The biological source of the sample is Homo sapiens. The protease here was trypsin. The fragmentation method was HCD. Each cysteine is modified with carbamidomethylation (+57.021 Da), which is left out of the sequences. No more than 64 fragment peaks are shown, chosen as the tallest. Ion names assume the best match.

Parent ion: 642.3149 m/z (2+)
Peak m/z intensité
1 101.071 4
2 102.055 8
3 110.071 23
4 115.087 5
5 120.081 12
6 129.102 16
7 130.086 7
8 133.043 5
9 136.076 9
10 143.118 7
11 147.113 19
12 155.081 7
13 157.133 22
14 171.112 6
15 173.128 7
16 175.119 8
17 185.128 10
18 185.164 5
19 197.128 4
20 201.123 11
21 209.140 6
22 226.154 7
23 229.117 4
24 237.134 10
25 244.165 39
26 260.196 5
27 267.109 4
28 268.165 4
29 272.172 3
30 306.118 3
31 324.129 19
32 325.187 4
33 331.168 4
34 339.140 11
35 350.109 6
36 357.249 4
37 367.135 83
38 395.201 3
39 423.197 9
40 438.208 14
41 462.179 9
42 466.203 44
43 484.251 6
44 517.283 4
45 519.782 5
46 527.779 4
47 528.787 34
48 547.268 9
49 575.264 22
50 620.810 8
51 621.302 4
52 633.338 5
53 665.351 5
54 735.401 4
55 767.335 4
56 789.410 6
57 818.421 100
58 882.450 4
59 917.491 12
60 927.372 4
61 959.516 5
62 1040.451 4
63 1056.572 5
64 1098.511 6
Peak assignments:
m/z 147.113: y1
m/z 244.165: y2
m/z 357.249: y3
m/z 517.283: y4
m/z 818.421: y7
m/z 917.491: y8
m/z 527.779: y9²⁺
m/z 367.135: b3
m/z 466.203: b4
m/z 927.372: b8
m/z 1040.451: b9
m/z 129.102: y1-H2O
m/z 130.086: y1-NH3
m/z 226.154: y2-H2O
m/z 339.140: a3
m/z 438.208: a4
m/z 155.081: internal PG
m/z 197.128: internal VP
m/z 209.140: internal HV-CO
m/z 237.134: internal HV
m/z 267.109: internal EH
m/z 462.179: internal PGFC
m/z 575.264: internal PGFCL
m/z 102.055: imm(E)
m/z 110.071: imm(H)
m/z 120.081: imm(F)
m/z 133.043: imm(C(cam))
Proposed peptide: [Carbamyl]-GEHVPGFCLPK 99%
Formula: C57H86N16O16S; Monoisotopic mass: 1282.6128 Da; Protein match: Stalled ribosome sensor GCN1 (GCN1, Q92616); Organism: Homo sapiens; Precursor neutral mass: 1282.615 Da